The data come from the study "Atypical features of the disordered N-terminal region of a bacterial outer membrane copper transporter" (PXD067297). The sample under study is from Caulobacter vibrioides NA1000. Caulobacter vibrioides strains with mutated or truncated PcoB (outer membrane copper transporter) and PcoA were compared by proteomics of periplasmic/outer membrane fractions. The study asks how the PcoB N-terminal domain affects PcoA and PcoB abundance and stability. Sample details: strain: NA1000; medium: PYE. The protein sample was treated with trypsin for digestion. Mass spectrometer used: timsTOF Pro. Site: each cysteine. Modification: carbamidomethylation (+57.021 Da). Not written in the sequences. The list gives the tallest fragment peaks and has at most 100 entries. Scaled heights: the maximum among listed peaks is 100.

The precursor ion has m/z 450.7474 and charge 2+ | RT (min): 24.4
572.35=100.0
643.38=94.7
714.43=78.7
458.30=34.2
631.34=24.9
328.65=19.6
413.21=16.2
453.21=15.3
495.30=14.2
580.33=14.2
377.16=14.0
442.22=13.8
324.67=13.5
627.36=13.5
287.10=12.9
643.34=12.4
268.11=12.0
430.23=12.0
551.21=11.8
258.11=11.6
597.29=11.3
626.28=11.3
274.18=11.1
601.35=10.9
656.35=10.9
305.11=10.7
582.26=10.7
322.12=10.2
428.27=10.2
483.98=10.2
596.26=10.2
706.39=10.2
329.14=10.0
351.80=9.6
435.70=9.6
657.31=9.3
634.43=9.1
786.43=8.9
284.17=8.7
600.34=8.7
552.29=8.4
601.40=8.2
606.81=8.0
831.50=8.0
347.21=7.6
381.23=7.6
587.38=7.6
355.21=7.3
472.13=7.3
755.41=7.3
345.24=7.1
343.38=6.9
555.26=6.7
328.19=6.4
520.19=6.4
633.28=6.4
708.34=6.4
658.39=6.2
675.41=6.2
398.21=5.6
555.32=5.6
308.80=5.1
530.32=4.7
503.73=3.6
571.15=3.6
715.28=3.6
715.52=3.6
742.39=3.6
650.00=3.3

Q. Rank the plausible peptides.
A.
1) DAAANLIGR (strong, 95%)

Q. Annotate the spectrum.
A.
258.11,b3
328.19,y3-NH3
329.14,b4
458.30,y4
555.32,y5-NH3
572.35,y5
643.38,y6
714.43,y7

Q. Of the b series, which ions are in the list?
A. b3 and b4.

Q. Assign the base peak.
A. The annotation at m/z 572.35 is y5, which stands for the last 5 residues (NLIGR), charge 1+.